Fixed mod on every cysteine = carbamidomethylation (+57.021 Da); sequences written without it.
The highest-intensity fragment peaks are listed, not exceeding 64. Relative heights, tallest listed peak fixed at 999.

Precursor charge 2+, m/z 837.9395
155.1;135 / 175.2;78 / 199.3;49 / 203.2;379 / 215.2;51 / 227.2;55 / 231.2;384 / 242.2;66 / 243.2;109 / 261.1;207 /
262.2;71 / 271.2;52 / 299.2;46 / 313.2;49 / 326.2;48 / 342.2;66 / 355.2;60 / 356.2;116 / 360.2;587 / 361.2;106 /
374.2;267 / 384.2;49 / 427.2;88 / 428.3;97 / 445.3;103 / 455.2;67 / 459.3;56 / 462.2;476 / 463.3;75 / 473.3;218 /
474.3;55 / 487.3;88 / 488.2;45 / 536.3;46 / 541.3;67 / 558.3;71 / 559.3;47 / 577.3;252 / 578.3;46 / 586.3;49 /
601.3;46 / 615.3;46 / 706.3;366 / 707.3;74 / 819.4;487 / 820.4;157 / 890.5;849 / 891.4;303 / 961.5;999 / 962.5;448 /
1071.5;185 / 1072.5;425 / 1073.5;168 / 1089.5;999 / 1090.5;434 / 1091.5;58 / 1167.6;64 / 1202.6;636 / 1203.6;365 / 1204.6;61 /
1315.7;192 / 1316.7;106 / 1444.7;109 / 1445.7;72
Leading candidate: VMELLQAAIEDTVSR
How sure: 99%
Lower-ranked matches: nothing close
Theoretical neutral mass: 1673.8658 Da
Mass error: -0.8 ppm
Bonds covered: 12 of 14
Protein match: Carbohydrate-selective porin OprB (Tery_1234, Q116J0)
Protein positions: 173-187
Stretches of unproven order: V1-M2, V13-S14
Assigned peaks:
mz,ion
175.2,y1
203.2,a2
231.2,b2
342.2,b3-H2O
360.2,b3
361.2,y3
445.3,a4 or y4-NH3
455.2,b4-H2O
462.2,y4
463.3,y4 iso1
473.3,b4
474.3,b4 iso1
536.3,y10-H2O 2+
558.3,a5
577.3,y5
578.3,y5 iso1
586.3,b5
706.3,y6
707.3,y6 iso1
819.4,y7
820.4,y7 iso1
890.5,y8
891.4,y8 iso1
961.5,y9
962.5,y9 iso1
1071.5,y10-H2O
1072.5,y10-NH3
1073.5,y10-NH3 iso1
1089.5,y10
1090.5,y10 iso1
1202.6,y11
1203.6,y11 iso1
1315.7,y12
1316.7,y12 iso1
1444.7,y13
1445.7,y13 iso1

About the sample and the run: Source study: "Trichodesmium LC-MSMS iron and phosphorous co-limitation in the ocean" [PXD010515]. Organism(s): Trichodesmium erythraeum IMS101. Recorded for this sample: strain: IMS101. Proteolysis: trypsin. These spectra were measured on Orbitrap Fusion. Fragment tolerance: 0.5 m/z.